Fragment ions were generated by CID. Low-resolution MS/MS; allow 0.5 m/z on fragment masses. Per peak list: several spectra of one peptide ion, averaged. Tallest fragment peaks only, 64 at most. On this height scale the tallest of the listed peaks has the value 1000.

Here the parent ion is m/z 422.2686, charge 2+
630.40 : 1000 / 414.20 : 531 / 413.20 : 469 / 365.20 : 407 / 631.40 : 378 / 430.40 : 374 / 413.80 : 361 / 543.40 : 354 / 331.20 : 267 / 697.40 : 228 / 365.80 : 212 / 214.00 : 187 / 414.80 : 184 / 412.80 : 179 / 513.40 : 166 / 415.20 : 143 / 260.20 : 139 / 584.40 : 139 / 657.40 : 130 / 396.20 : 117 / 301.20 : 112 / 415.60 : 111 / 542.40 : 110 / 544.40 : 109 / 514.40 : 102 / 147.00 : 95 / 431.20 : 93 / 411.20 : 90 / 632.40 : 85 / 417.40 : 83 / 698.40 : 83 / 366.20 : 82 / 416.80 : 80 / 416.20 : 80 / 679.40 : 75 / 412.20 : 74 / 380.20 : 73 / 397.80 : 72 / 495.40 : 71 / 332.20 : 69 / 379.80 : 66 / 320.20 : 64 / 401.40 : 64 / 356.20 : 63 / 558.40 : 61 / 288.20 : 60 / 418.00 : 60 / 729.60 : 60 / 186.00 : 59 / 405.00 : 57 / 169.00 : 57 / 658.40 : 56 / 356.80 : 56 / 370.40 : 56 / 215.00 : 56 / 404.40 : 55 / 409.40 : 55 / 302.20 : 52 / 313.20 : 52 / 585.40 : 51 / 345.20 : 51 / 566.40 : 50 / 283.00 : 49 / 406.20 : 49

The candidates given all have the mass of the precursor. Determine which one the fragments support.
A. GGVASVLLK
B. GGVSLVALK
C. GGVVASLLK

B, sequence GGVSLVALK.

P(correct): 0.99
Assignments:
147.00: y1
214.00: b3
260.20: y2
301.20: b4
313.20: y3-H2O
331.20: y3
365.20: y7++
396.20: b5-H2O
413.20: p-H2O++
414.20: b5
430.40: y4
431.20: y4 isotope
513.40: b6
543.40: y5
544.40: y5 isotope
566.40: b7-H2O
584.40: b7
585.40: b7 isotope
630.40: y6
631.40: y6 isotope
679.40: b8-H2O
697.40: b8
698.40: b8 isotope
729.60: y7